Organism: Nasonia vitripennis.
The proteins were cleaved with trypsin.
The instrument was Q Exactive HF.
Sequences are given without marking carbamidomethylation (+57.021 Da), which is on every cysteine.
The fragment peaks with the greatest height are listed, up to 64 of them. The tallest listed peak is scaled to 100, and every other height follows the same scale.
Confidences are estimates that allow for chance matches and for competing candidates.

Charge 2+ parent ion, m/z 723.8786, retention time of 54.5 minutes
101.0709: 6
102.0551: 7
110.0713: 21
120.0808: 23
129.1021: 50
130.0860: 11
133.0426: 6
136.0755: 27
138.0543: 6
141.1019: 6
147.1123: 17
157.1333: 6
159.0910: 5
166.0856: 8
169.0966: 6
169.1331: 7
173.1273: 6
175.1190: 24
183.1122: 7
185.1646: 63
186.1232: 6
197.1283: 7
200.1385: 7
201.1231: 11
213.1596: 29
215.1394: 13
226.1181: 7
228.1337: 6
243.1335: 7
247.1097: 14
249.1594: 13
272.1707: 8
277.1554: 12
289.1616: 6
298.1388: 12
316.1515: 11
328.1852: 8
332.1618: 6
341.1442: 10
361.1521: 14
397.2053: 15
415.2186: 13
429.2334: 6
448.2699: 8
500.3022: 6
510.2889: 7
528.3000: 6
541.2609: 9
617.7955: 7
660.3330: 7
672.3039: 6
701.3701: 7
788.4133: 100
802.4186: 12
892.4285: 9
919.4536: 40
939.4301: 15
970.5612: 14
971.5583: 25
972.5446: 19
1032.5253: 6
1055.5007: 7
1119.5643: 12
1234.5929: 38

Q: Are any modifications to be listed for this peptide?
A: No reportable modification.

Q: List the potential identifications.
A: IVDSLMPQDTVTK [almost certain]

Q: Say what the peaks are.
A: imm Q = 101.0709; y1-H2O = 129.1021; y1-NH3 = 130.0860; y1 = 147.1123; internal SL-CO = 173.1273; internal SL-H2O = 183.1122; a2 = 185.1646; internal SL = 201.1231; b2 = 213.1596; internal PQ = 226.1181; internal DSL-H2O = 298.1388; internal DSL = 316.1515; b3 = 328.1852; internal SLM = 332.1618; internal PQD = 341.1442; b4-H2O = 397.2053; b4 = 415.2186; y4 = 448.2699; a5 = 500.3022; b5-H2O = 510.2889; b5 = 528.3000; internal PQDTV = 541.2609; y11++ = 617.7955; y7 = 788.4133; y8 = 919.4536; y9 = 1032.5253; y10 = 1119.5643; y11 = 1234.5929

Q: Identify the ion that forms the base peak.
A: Peak at m/z 788.4133, assigned y7: the last 7 residues (PQDTVTK), charge 1+.

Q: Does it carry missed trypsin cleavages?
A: No, none.

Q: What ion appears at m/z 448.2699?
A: The ion at m/z 448.2699 is y4, corresponding to the last 4 residues (TVTK), charge 1+.

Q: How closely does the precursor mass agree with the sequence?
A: Error -0.6 ppm vs. calculated m/z 723.8791.